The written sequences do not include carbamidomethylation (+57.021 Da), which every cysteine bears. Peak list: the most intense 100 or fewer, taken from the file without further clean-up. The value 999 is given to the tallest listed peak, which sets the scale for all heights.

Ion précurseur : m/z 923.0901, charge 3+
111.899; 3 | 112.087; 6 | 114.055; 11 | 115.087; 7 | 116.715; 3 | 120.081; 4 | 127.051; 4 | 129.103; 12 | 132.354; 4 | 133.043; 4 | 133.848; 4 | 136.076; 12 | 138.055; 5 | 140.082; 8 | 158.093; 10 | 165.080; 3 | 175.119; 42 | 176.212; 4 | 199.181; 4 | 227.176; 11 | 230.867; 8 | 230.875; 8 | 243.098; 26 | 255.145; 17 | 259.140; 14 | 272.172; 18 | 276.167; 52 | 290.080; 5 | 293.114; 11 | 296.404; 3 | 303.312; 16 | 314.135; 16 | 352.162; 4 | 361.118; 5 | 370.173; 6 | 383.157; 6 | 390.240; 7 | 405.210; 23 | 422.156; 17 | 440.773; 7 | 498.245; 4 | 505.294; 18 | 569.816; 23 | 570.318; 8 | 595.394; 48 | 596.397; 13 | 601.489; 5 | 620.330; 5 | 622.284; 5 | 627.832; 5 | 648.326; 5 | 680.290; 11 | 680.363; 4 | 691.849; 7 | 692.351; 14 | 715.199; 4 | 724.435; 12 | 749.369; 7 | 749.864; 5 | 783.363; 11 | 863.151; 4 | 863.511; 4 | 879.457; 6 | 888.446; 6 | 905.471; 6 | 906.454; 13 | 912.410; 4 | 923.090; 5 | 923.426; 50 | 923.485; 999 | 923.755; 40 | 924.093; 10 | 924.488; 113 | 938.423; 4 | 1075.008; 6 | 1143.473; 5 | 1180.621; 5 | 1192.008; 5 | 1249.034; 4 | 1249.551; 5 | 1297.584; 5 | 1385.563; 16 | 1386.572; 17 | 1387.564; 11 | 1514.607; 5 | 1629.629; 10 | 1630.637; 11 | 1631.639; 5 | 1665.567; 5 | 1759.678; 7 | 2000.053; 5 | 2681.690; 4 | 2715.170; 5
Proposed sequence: (ac)-AEACEPTRPSEDEDEEREPLLPR (prob. 99%)
Molecular formula: C113H179N33O46S; Calculated mass: 2766.2403 Da; Precursor mass error: +3.0 ppm; Share of listed intensity explained: 19%; Protein: Phosphatidylinositol 4-kinase type 2-beta (Pi4k2b, Q8CBQ5); Taxon: Mus musculus; Residues the ladder does not order: C4-E11, P19-L20
Matched peaks: R-NH3 immonium 112.087 | b1 114.055 | C(cam) immonium 133.043 | y1-NH3 158.093 | y1 175.119 | b2 243.098 | y2-NH3 255.145 | y2 272.172 | b3 314.135 | internal-EAC 361.118 | y7^2 440.773 | y8^2 505.294 | y9^2 569.816 | y9^2 13C 570.318 | y5 595.394 | y5 13C 596.397 | y11^2 691.849 | y6 724.435 | y12^2 749.369 | y12^2 13C 749.864 | y7-NH3 863.511 | precursor^3 923.090 | b20^2 1192.008 | b12 1385.563 | b12 13C 1386.572 | b12 13C2 1387.564 | b13 1514.607 | b14 1629.629 | b14 13C 1630.637 | b14 13C2 1631.639

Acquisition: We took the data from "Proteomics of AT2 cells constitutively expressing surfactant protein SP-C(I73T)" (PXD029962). This one is from Mus musculus. Sample conditions: strain: C57BL/6J; material: isolated lung alveolar type 2 cells; genotype: Sftpc I73T knock-in with Emc3 deletion in AT2 cells (I73T/CreERT;Emc3 flox/flox). Protein cleavage by trypsin. Peptides were fragmented with HCD and the spectra were recorded on Q Exactive HF.